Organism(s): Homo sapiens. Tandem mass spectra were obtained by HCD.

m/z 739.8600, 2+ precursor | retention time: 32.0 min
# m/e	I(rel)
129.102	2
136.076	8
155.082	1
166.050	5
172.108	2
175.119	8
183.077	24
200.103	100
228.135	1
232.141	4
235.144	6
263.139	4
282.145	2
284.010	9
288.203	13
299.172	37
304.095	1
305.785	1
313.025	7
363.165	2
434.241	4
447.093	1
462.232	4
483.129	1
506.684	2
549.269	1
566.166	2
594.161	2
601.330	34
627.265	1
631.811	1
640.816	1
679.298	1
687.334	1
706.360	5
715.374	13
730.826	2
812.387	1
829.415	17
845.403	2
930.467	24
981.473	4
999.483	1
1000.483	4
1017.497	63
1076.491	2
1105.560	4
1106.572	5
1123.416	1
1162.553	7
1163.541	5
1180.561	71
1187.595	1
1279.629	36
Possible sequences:
1) AQVYSTNNPSELR 90%
Chemical formula: C62H99N19O23
Protein match: COP9 signalosome complex subunit 3 (COPS3, Q9UNS2)
Measured neutral mass: 1477.705 Da
Ion assignments: imm. Y 136.076 | a2 172.108 | y1 175.119 | b2-NH3 183.077 | b2 200.103 | internal-QV 228.135 | internal-VY-CO 235.144 | internal-VY 263.139 | b3-NH3 282.145 | y2 288.203 | b3 299.172 | a4 434.241 | b4 462.232 | b5 549.269 | y5 601.330 | y6 715.374 | y7-NH3 812.387 | y7 829.415 | y8 930.467 | y9-H2O 999.483 | y9 1017.497 | y10-H2O 1162.553 | y10-NH3 1163.541 | y10 1180.561 | y11 1279.629